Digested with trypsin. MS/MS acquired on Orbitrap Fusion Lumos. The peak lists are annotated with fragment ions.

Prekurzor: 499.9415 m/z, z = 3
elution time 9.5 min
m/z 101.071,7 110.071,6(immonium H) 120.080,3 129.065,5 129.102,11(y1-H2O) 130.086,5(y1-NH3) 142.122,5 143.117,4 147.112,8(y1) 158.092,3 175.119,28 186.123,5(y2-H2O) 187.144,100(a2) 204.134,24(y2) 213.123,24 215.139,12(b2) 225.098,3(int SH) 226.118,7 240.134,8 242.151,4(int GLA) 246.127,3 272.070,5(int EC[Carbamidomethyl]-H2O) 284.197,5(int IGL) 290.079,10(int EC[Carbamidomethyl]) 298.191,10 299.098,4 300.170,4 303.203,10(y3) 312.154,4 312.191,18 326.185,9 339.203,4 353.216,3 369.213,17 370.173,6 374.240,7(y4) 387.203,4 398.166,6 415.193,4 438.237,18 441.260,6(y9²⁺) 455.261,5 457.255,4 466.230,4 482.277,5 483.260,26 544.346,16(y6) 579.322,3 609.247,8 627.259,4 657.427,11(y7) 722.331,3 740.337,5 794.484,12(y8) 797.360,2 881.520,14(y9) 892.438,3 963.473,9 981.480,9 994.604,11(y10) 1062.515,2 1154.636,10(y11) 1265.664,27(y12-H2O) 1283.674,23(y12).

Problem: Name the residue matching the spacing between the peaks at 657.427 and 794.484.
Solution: The two peaks differ by 137.057; this matches histidine (H), residue mass 137.059.

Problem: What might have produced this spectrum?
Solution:
  TIEC[Carbamidomethyl]ISHIGLAVGK (confident)

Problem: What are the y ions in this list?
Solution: y1, y2, y3, y4, y6, y7, y8, y9, y10, y11 and y12.

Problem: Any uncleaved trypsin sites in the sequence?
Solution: No site was missed.

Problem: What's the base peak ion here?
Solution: m/z 187.144 corresponds to a2, i.e. the first 2 residues (TI), charge 1+, minus CO.

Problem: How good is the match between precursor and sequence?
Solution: Theoretical m/z = 499.9413, thus error = +0.4 ppm.